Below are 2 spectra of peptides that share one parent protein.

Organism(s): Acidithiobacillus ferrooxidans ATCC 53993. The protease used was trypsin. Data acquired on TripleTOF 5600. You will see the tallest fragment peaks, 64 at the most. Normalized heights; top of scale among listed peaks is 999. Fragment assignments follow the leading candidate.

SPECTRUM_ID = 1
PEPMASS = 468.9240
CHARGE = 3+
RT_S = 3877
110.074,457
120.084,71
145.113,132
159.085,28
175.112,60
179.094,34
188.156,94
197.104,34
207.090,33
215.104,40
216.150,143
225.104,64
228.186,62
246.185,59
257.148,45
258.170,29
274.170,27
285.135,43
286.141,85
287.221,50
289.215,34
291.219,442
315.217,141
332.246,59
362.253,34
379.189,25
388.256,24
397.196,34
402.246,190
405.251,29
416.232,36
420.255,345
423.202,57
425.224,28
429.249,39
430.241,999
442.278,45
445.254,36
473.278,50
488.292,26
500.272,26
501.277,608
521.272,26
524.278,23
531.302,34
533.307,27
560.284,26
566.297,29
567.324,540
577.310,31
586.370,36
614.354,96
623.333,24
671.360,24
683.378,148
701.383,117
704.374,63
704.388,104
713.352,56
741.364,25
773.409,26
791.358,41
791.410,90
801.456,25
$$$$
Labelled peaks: 291.22: y1, 420.26: y2, 567.32: y3, 704.39: y4, 791.41: y5, 216.15: b1, 315.22: b2, 430.24: b3, 501.28: b4, 614.35: b5, 701.38: b6, 773.41: y5-H2O, 683.38: b6-H2O, 287.22: a2, 402.25: a3, 586.37: a5, 215.10: int. VD, 285.14: int. HF, 286.14: int. VDA, 110.07: imm(H)
Best hit: (itraq4)-AVDAISHFEK(itraq4) [high]

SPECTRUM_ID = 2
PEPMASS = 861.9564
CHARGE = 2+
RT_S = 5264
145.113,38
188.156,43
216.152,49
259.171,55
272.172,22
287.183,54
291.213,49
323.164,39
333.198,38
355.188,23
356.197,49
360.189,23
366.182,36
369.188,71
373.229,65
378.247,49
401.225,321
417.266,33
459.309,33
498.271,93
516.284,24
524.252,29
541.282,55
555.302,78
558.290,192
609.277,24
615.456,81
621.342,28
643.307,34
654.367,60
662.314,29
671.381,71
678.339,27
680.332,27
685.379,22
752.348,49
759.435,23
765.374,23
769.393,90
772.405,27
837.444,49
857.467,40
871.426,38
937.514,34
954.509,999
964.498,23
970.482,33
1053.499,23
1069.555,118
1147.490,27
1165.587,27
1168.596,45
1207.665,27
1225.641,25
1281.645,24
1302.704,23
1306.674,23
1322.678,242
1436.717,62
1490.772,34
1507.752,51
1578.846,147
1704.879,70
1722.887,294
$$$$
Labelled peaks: 558.29: y6, 671.38: y7, 857.47: y8, 954.51: y9, 1069.56: y10, 1168.60: y11, 1225.64: y12, 1322.68: y13, 1436.72: y14, 1507.75: y15, 287.18: b2, 401.23: b3, 498.27: b4, 555.30: b5, 654.37: b6, 769.39: b7, 541.28: y6-NH3, 373.23: a3, 1722.89: precursor
Best hit: (itraq4)-AANPGVDPWLPGAGTR [high]

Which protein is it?
L,D-transpeptidase (DN052_06305, A0A2W1K878).

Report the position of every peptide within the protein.
AANPGVDPWLPGAGTR (66-81), AVDAISHFEK (266-275).

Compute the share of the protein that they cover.
In residues: 26 of 347, or 7%.